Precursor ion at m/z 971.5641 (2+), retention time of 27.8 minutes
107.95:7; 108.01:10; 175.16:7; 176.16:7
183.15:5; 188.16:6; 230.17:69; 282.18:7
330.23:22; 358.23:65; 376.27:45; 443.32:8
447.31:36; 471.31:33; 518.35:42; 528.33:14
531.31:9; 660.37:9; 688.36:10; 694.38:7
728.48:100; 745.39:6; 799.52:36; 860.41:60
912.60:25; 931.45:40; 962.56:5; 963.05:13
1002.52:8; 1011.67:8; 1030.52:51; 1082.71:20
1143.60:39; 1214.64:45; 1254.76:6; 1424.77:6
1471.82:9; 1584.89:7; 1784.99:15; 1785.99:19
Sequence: [TMT6plex]-QLGC[Carbamidomethyl]GDAVLAPIAAK[TMT6plex]
ID confidence: 99%
Modified residues: a TMT 6/10/11-plex tag on the N-terminus, carbamidomethylation on C4 and a TMT 6/10/11-plex tag on K15; Chemical formula: C80[13C]8H150N20[15N]2O24S; Precursor mass error: +0.7 ppm; Measured neutral mass: 1941.114 Da; Order taken from the database: P11-I12
Annotated peaks:
230.17: cleaved tag
282.18: LAP internal
330.23: a(1)
358.23: b(1)
376.27: y(1)
443.32: a(2)
447.31: y(2)
471.31: b(2)
518.35: y(3)
528.33: b(3)
660.37: a(4)
688.36: b(4)
728.48: y(5)
745.39: b(5)
799.52: y(6)
860.41: b(6)
912.60: y(7)
931.45: b(7)
962.56: prec-H2O 2+
963.05: prec-NH3 2+
1002.52: a(8)
1011.67: y(8)
1030.52: b(8)
1082.71: y(9)
1143.60: b(9)
1214.64: b(10)
1254.76: y(11)
1424.77: b(12)
1471.82: y(13)
1584.89: y(14)

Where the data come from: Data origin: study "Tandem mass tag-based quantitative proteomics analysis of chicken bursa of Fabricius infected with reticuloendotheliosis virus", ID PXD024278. The sample under study is from Gallus gallus. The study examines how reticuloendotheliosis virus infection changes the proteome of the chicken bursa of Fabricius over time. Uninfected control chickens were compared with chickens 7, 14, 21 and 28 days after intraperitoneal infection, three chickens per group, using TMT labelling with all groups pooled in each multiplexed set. Digestion protease: trypsin. Acquisition: HCD on Q Exactive Plus.